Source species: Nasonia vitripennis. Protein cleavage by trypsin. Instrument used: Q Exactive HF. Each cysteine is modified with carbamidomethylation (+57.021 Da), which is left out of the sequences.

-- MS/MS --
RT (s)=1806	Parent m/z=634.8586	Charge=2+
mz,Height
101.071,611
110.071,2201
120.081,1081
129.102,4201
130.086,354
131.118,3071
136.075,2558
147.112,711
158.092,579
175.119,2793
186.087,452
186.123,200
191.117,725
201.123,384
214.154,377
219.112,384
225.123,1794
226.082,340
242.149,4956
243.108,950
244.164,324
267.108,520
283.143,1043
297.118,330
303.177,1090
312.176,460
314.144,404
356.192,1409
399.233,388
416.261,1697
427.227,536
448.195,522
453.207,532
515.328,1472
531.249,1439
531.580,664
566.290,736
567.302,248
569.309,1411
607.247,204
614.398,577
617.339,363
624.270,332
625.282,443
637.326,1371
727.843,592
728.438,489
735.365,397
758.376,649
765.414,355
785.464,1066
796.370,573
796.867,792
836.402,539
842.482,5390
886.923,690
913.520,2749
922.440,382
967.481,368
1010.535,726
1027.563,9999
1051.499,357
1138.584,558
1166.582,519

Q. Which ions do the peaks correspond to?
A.
101.071 → immonium Q
158.092 → y1-NH3
175.119 → y1
186.087 → int(NA)
214.154 → a2
225.123 → b2-NH3
242.149 → b2
243.108 → int(QN)
303.177 → y2
314.144 → int(QNA)
356.192 → b3
399.233 → y3-NH3
416.261 → y3
427.227 → b4
515.328 → y4
614.398 → y5
728.438 → y6
785.464 → y7
842.482 → y8
913.520 → y9
1010.535 → y10-NH3
1027.563 → y10
1138.584 → y11-NH3

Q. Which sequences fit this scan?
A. IQNAGGNVVIQR, 99%

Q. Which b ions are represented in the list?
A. b2, b3 and b4.

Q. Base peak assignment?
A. At m/z 1027.563 the ion is y10, which denotes the last 10 residues (NAGGNVVIQR), charge 1+.

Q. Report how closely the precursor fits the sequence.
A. The calculated m/z comes out at 634.8571, for an error of +2.3 ppm.

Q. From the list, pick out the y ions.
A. y1, y2, y3, y4, y5, y6, y7, y8, y9 and y10.